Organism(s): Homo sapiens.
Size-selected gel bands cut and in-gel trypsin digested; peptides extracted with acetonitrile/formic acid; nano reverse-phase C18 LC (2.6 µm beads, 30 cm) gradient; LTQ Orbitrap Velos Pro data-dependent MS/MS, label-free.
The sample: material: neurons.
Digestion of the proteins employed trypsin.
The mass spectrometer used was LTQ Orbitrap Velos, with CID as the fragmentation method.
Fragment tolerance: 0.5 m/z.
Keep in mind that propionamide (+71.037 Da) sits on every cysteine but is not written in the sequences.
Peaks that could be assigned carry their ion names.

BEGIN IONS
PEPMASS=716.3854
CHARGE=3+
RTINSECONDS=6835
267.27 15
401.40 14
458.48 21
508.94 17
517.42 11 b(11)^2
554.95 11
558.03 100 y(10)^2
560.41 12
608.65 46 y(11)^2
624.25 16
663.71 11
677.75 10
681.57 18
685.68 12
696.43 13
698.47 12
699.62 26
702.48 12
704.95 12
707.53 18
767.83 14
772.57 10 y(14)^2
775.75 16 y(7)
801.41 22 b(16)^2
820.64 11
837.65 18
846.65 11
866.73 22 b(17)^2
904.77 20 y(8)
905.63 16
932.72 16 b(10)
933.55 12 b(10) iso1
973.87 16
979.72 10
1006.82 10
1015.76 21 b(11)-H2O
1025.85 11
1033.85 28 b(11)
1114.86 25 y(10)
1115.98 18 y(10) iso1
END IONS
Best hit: ATAGGVFQSITPIEIDMIVGK
Confidence: good, 90%
Chemical formula: C96H159N23O30S
Calculated mass: 2146.1344 Da
Mass error: -0.0 ppm
Explained intensity: 50%
Cleavages seen: 7 of 20
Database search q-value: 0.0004
Protein: Profilin-2 (PFN2, P35080)
Taxon: Homo sapiens
Precursor neutral mass: 2146.134 Da
Termini: one end was not made by the enzyme
Residues whose order the peaks leave open: A1-F7, Q8-I10, P12-I13, I15-D16, I18-K21